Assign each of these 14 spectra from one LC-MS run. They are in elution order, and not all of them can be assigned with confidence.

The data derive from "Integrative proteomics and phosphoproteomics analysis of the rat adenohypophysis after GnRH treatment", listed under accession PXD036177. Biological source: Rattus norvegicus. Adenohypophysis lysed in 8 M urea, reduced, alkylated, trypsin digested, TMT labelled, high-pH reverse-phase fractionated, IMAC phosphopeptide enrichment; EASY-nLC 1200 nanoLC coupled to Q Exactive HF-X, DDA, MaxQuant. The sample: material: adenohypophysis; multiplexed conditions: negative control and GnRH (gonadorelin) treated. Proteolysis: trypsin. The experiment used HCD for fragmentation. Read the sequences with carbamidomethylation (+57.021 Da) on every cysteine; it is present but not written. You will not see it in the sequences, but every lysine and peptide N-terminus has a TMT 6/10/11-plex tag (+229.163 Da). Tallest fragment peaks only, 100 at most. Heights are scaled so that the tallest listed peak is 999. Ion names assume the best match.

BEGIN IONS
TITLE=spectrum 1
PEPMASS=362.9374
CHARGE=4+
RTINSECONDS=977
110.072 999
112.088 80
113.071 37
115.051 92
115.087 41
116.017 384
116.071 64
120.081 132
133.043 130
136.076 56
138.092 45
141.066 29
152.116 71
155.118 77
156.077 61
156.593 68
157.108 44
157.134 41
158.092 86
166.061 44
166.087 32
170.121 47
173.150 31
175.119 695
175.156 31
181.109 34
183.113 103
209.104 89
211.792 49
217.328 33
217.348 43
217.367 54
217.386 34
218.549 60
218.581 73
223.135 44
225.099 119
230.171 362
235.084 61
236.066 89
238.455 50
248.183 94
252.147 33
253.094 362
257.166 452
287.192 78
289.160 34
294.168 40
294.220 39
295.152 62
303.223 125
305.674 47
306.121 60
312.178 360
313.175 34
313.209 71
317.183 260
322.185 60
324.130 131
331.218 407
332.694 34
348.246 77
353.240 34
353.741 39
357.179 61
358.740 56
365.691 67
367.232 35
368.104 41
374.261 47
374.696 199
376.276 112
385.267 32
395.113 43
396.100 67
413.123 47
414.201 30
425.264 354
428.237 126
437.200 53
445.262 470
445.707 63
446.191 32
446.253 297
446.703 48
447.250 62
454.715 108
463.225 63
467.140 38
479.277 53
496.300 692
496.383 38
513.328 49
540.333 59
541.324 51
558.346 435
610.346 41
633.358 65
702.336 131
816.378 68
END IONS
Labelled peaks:
ion	m/z
y1 +R	175.119
y2 +H	312.178
y2++	156.593
y3 +L	425.264
y4 +A	496.300
y5 +H	633.358
y5++	317.183
y5+++	211.792
y6++ +D	374.696
y7++ +C	454.715
b1 +T	331.218
b2 +D[-18.0106]	428.237
b3 +L	541.324
b5 +CD	816.378
y1-H2O	157.108
y1-NH3	158.092
y2-H2O	294.168
y2-NH3	295.152
y4-NH3	479.277
y6-H2O++	365.691
y7-H2O++	445.707
a1	303.223
a3	513.328
int HA-CO	181.109
int HA	209.104
int DH-CO	225.099
int DH	253.094
int HAL	322.185
int DHA	324.130
int CDH	413.123
Imm-H	110.072
Imm-R-NH3	112.088
Imm-C(cam)	133.043
intact tag	230.171
Sequences that fit:
  TD[-18.0106]LCDHALHR, unlikely, 35%
  TDLCD[-18.0106]HALHR, unlikely, 35%
  T[-18.0106]DLCDHALHR, unlikely, 10%
Positional isomers that this scan does not fully resolve.

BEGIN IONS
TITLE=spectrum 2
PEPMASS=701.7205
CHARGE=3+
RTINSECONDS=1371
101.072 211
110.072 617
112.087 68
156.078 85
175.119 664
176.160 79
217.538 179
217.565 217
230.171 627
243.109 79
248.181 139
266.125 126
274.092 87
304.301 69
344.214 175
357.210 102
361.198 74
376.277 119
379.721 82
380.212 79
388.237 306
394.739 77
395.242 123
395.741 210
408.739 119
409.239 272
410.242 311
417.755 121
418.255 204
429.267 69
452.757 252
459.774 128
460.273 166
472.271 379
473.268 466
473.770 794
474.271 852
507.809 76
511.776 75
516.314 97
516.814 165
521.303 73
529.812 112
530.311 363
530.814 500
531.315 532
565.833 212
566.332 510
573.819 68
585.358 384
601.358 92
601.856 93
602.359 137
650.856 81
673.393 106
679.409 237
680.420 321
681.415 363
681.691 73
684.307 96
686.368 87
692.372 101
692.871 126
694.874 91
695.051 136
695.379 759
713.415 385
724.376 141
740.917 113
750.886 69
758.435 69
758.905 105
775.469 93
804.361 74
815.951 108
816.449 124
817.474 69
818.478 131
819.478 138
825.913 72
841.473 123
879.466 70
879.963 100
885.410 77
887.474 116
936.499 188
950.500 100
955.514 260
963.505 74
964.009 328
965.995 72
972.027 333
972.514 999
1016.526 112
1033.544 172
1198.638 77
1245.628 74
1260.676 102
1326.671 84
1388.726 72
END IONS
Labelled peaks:
ion	m/z
y1 +R	175.119
y4 +NKE	775.469
y4++	388.237
y5++ +E	452.757
y6 +E	1033.544
y7++ +I	573.819
y8 +N	1260.676
y9 +Q	1388.726
y9++	694.874
y10++ +Q	758.905
y12++ +QL	879.466
b1 +N	344.214
b2 +Q	472.271
b3 +L	585.358
b4 +Q	713.415
b5 +Q	841.473
b6 +N	955.514
b9 +IEE	1326.671
b12++ +NKE	964.009
y4-NH3	758.435
y4-NH3++	379.721
y5-NH3	887.474
y6-NH3	1016.526
y9-NH3++	686.368
precursor-H2O+++	695.051
precursor-NH3+++	695.379
Imm-Q	101.072
Imm-R-NH3	112.087
intact tag	230.171
y12++ iso1	879.963
Sequences that fit:
  NQLQQNIEENKER isolated at M+2, confident, 99%

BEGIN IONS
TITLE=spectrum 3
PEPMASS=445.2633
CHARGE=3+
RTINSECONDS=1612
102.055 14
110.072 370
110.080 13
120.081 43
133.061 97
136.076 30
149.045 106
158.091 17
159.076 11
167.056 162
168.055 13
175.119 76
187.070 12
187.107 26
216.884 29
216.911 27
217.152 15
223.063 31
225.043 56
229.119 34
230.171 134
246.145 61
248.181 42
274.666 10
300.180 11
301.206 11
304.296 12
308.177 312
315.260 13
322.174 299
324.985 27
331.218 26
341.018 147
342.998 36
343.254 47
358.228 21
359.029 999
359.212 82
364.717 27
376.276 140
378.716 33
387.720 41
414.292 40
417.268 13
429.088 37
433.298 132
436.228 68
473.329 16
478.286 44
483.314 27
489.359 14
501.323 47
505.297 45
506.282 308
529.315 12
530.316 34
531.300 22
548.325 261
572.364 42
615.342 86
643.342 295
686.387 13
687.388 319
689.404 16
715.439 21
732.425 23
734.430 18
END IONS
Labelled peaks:
ion	m/z
y1 +K	376.276
y2 +G	433.298
y2++	217.152
y3 +N[+0.9840]	548.325
y3++	274.666
b1 +L	343.254
b2 +A	414.292
b3 +S	501.323
b4 +A	572.364
b5 +D	687.388
y3-H2O	530.316
y3-NH3	531.300
b3-H2O	483.314
a1	315.260
a3	473.329
intact tag	230.171
Sequences that fit:
  LASADVN[+0.9840]GK, confident, 99%

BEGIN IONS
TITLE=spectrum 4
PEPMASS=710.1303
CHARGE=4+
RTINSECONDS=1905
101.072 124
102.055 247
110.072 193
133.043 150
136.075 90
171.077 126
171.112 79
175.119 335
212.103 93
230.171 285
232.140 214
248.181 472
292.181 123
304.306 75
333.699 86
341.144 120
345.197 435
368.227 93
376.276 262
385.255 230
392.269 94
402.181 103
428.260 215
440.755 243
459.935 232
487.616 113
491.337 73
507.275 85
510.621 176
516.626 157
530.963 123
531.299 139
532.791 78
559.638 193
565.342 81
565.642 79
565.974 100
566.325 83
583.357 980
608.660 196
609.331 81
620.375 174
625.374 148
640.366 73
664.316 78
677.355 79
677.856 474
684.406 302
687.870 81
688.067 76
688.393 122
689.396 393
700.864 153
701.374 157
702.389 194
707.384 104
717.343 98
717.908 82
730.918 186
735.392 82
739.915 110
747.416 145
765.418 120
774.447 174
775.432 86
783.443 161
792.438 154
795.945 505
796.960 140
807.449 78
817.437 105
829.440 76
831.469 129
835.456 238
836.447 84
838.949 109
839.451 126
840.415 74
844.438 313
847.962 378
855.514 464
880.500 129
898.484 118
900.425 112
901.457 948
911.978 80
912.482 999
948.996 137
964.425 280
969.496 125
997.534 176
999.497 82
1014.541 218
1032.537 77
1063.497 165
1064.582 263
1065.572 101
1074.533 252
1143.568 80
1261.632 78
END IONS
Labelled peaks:
ion	m/z
y1 +R	175.119
y11++	747.416
y12++ +P	795.945
y12+++	530.963
y13++ +A	831.469
y17++	1065.572
b2 +YN	507.275
b4 +LS	707.384
b5 +Q	835.456
b5-H2O	817.437
Imm-Q	101.072
Imm-E	102.055
Imm-H	110.072
Imm-Y	136.075
intact tag	230.171
y12+++ iso1	531.299
Sequences that fit:
  YNLSQPNEAPPLAVHDEAEKR isolated at M+1, unlikely, 20%
  YNLSQPN[+0.9840]EAPPLAVHDEAEKR, unlikely, 5%
Deamidation and a 13C precursor both add about 1 Da.

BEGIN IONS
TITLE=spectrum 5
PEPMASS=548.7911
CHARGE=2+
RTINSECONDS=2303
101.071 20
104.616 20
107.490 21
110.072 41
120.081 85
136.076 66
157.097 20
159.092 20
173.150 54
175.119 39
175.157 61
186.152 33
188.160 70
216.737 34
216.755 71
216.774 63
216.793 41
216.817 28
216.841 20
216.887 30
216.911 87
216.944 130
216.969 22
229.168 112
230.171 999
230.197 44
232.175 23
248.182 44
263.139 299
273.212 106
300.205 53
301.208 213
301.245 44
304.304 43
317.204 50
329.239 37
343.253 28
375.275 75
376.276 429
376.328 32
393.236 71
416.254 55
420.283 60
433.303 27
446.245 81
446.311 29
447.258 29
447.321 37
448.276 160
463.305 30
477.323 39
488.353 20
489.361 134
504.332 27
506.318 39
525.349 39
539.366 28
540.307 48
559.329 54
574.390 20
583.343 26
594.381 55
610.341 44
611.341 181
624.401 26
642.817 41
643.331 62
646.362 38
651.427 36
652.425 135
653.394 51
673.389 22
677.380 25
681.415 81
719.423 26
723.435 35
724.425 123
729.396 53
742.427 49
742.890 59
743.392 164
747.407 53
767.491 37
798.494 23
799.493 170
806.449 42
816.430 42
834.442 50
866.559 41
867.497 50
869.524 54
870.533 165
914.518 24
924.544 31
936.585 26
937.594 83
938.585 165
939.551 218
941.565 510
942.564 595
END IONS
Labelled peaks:
ion	m/z
y2 +PF	263.139
b1 +S	317.204
b2 +E	446.245
b3 +I	559.329
b4 +S	646.362
b5 +T	747.407
b6 +S	834.442
b5-H2O	729.396
b6-H2O	816.430
a6	806.449
Imm-F	120.081
intact tag	230.171
Sequences that fit:
  SEISTSPF, possible, 60%

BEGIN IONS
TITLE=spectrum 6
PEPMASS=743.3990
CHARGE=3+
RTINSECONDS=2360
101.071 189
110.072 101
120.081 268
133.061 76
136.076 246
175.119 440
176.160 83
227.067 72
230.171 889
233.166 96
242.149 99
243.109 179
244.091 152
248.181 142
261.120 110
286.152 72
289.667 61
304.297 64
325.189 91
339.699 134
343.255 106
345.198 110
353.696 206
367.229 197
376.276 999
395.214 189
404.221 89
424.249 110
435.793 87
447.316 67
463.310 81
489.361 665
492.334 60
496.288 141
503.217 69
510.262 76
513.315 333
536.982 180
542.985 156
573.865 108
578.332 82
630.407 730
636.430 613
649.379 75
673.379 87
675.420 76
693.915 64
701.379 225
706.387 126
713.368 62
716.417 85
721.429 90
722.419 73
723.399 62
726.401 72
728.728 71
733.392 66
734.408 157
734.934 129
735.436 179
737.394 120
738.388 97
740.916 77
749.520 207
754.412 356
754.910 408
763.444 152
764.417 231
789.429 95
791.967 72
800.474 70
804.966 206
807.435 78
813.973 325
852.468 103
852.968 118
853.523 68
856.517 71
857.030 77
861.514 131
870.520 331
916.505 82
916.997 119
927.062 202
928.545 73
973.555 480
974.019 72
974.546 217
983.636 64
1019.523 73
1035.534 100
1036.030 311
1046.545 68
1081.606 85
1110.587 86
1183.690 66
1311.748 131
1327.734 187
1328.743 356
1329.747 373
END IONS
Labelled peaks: none
Sequences that fit: no confident match

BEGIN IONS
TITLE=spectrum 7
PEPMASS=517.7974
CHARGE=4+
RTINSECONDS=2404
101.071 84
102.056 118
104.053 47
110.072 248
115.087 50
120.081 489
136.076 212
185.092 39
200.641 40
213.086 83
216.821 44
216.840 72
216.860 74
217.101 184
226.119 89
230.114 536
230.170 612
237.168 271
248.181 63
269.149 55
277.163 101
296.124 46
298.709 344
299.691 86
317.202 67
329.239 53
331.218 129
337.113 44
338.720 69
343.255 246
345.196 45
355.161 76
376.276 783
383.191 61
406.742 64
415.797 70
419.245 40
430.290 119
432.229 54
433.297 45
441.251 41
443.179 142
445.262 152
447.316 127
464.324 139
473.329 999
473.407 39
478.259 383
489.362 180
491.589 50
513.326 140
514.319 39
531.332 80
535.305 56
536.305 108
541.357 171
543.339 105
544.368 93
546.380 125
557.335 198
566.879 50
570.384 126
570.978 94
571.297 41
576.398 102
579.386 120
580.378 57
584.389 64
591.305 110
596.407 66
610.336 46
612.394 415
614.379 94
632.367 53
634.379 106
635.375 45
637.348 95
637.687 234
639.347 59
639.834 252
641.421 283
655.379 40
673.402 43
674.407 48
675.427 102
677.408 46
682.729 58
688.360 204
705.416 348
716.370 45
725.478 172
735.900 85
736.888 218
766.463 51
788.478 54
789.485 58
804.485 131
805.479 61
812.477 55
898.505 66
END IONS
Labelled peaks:
ion	m/z
y1 +K	376.276
y2 +L	489.362
y3 +S	576.398
y6++ +MPE[+21.9819]	478.259
y8++ +PE	591.305
y9++ +P	639.834
y10++ +P	688.360
y11++ +P	736.888
b1 +L	343.255
b3 +PR	596.407
b3++	298.709
b8++	557.335
b3-NH3	579.386
b4-NH3++	338.720
Imm-E	102.056
Imm-M	104.053
intact tag	230.170
Sequences that fit:
  LPRPPPPEMPESLK + a sodium ion in place of a proton (+21.982 Da) (site open), probable, 90%

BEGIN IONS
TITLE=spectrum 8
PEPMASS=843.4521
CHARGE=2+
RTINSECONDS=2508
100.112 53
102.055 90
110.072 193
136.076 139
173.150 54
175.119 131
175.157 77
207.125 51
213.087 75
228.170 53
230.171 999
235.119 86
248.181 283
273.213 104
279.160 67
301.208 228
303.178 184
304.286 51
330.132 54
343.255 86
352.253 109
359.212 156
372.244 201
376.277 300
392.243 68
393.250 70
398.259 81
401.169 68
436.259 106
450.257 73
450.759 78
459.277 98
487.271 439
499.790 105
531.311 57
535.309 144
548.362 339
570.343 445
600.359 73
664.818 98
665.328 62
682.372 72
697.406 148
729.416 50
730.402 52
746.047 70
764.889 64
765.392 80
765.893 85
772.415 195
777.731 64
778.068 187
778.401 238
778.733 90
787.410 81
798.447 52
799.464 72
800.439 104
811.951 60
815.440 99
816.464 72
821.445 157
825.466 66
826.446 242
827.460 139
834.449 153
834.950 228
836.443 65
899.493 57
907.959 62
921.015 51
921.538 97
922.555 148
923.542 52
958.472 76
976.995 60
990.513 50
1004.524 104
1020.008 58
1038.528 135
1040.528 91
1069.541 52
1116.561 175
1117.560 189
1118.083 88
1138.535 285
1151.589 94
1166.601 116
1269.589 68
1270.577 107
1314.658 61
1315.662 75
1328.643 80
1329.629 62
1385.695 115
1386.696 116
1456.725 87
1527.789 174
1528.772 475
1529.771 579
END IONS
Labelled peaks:
ion	m/z
y1 +K	376.277
y3 +TA	548.362
y7	1004.524
y8 +F	1151.589
y9 +Y	1314.658
y10 +A	1385.695
b1 +A	301.208
b2 +A	372.244
b3 +Y	535.309
b4 +F	682.372
b8	1138.535
a1	273.213
precursor-H2O++	834.449
Imm-Y	136.076
intact tag	230.171
precursor-H2O++ iso1	834.950
y9 iso1	1315.662
y10 iso1	1386.696
Sequences that fit:
  AAYFGVYDTAK with a sodium ion in place of a proton (+21.982 Da); the site is not settled, probable, 90%

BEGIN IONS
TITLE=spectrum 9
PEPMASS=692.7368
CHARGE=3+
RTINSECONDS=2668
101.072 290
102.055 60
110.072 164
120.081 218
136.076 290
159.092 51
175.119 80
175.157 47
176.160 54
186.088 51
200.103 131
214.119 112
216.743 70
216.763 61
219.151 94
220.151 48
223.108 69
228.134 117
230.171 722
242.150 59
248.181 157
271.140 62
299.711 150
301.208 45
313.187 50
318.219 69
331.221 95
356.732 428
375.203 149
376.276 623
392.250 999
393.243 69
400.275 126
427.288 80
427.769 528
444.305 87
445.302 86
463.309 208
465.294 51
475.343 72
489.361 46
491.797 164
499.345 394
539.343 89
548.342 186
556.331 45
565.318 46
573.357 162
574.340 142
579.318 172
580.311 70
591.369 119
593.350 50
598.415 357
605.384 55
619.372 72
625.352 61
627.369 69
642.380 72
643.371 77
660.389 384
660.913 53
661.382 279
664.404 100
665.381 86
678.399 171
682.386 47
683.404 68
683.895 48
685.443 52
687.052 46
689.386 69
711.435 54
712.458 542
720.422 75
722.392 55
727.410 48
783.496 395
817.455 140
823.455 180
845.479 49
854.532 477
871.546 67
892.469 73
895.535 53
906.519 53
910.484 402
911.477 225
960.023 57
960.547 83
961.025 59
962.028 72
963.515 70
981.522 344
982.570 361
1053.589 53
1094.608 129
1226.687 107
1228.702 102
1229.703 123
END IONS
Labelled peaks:
ion	m/z
y1 +K	376.276
y2 +S	463.309
y3 +Q	591.369
y4 +S[-18.0106]	660.389
y5 +Y	823.455
y6 +S	910.484
y7 +A	981.522
y8 +L	1094.608
b1 +A	301.208
b2 +V	400.275
b3 +V	499.345
b4 +V	598.415
b5 +N	712.458
b6 +A	783.496
b7 +A	854.532
y2-H2O	445.302
y3-H2O	573.357
y3-NH3	574.340
y4-H2O	642.380
y6-H2O	892.469
y7-H2O	963.515
int NA	186.088
int AQ	200.103
int VN	214.119
int QL	242.150
int AAQ	271.140
int VVN	313.187
Imm-Q	101.072
Imm-Y	136.076
intact tag	230.171
Sequences that fit:
  AVVVNAAQLASYS[-18.0106]QSK, probable, 85%

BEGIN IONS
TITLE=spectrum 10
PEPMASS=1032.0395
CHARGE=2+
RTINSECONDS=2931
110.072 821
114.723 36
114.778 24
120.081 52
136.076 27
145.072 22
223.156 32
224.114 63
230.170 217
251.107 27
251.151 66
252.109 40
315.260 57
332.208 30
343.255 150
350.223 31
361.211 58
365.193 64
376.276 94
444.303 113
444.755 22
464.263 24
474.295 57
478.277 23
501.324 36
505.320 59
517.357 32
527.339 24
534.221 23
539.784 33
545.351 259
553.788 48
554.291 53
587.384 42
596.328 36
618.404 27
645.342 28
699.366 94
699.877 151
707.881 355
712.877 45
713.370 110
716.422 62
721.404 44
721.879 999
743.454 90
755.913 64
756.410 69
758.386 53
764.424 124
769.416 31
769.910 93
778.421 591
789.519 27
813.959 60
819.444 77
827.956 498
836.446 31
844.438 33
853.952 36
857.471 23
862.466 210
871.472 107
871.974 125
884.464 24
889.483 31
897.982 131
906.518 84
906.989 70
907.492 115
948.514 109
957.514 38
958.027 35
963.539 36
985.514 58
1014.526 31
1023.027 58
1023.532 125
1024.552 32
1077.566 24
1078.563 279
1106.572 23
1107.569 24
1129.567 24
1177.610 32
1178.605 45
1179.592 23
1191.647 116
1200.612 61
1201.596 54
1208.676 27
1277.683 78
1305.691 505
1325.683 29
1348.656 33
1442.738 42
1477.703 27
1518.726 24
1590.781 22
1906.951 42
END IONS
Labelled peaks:
ion	m/z
y2 +TM	251.107
y7	758.386
y9 +LN	985.514
y14	1518.726
b1 +L	343.255
b2 +T	444.303
b3 +T	545.351
b5 +PT	743.454
b6 +Y	906.518
b7 +G	963.539
b8 +D	1078.563
b9 +L	1191.647
b10 +N	1305.691
b11 +H	1442.738
b11++	721.879
b12++ +L	778.421
b13++ +V	827.956
b14++ +S	871.472
b15++ +A	906.989
b16++ +T	957.514
b3-H2O	527.339
b11-H2O++	712.877
b11-NH3++	713.370
b12-H2O++	769.416
b12-NH3++	769.910
b13-NH3++	819.444
b14-H2O++	862.466
b15-H2O++	897.982
b16-H2O++	948.514
a1	315.260
a3	517.357
precursor-H2O++	1023.027
precursor-NH3++	1023.532
int HL-CO	223.156
int NH-CO	224.114
int HL	251.151
int NH	252.109
int LNH	365.193
int NHLV	464.263
int LNHL	478.277
int PTYGD	534.221
Imm-H	110.072
Imm-Y	136.076
intact tag	230.170
b14++ iso1	871.974
b15++ iso1	907.492
Sequences that fit:
  LTTPTYGDLNHLVSATM, confident, 99%

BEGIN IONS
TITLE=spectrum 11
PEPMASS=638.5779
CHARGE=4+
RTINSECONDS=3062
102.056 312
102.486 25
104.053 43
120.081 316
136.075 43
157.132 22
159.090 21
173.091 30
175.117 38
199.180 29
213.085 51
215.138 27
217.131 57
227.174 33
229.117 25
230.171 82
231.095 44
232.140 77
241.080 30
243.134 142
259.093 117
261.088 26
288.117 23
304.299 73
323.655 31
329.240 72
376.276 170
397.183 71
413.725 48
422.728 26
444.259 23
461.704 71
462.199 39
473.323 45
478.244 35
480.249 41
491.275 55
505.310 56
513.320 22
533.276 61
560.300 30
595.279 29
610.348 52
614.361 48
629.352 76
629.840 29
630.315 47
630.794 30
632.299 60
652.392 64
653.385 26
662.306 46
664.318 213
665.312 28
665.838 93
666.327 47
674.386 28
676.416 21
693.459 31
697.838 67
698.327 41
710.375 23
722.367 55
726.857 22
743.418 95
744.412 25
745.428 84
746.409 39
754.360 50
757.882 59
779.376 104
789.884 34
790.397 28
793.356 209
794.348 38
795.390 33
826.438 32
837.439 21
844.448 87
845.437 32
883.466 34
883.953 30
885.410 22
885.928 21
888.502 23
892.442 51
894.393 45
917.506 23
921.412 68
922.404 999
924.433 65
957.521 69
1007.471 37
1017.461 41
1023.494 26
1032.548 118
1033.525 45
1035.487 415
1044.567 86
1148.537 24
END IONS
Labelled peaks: none
Sequences that fit: no peptide assigned

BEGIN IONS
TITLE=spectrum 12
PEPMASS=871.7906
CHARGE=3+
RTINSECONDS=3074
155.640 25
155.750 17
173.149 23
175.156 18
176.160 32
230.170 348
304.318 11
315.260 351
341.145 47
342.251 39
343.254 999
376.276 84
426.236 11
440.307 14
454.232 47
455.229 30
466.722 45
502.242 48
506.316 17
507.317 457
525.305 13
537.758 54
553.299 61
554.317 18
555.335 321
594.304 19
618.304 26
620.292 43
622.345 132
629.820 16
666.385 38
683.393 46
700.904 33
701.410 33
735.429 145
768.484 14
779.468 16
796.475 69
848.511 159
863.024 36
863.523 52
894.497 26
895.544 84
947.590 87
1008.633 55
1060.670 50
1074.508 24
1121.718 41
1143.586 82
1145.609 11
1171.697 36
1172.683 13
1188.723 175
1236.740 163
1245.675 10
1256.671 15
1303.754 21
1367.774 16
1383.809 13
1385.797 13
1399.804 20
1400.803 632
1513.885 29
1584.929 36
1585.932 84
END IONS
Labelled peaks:
ion	m/z
y5	618.304
y10	1143.586
y11 +L	1256.671
b4	620.292
b10	1074.508
intact tag	230.170
Sequences that fit:
  N[+0.9840]SGMPSGAAAIAVLPVTLDTPMNR, possible, 50%

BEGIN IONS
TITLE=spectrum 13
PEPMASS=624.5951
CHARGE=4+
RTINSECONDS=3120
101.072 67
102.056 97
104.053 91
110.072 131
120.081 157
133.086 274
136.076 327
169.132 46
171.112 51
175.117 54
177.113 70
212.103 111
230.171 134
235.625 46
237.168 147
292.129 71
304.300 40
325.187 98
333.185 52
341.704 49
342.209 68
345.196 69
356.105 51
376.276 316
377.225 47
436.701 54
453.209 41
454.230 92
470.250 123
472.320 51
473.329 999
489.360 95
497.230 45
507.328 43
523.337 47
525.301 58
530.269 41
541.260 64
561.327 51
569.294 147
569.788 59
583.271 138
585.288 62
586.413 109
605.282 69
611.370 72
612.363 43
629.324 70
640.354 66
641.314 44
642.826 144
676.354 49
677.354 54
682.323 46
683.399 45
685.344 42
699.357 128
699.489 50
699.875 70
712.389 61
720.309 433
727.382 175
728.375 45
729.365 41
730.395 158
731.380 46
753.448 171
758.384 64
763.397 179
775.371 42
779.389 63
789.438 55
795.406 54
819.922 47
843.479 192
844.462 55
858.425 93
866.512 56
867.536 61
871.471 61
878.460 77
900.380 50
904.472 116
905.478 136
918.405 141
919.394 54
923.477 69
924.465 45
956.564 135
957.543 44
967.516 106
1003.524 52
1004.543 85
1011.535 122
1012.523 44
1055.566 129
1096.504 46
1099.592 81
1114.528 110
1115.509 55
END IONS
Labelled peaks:
ion	m/z
y1 +K	376.276
y2 +P	473.329
y2++	237.168
y3 +L	586.413
y4 +L	699.489
b1 +D	345.196
b3 +ME	605.282
b4 +D	720.309
b6 +PT	918.405
b8 +PV	1114.528
int PNI	325.187
int PNIE	454.230
int PNIEE	583.271
Imm-E	102.056
Imm-M	104.053
intact tag	230.171
Sequences that fit:
  DMEDPTPVPNIEEVLLPK isolated at M+1, confident, 98%

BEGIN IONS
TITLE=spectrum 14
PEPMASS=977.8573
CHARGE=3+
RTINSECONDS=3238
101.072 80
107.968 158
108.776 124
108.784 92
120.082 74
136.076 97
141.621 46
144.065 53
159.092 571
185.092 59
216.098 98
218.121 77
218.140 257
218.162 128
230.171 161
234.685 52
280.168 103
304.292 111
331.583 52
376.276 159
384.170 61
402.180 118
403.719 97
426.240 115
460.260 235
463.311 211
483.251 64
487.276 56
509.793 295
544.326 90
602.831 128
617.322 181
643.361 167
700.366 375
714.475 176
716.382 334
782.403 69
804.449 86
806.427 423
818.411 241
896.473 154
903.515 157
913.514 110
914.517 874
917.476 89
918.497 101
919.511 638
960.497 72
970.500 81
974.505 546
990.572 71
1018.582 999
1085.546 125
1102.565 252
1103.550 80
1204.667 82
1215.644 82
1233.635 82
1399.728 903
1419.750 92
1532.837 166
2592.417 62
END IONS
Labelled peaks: none
Sequences that fit: unknown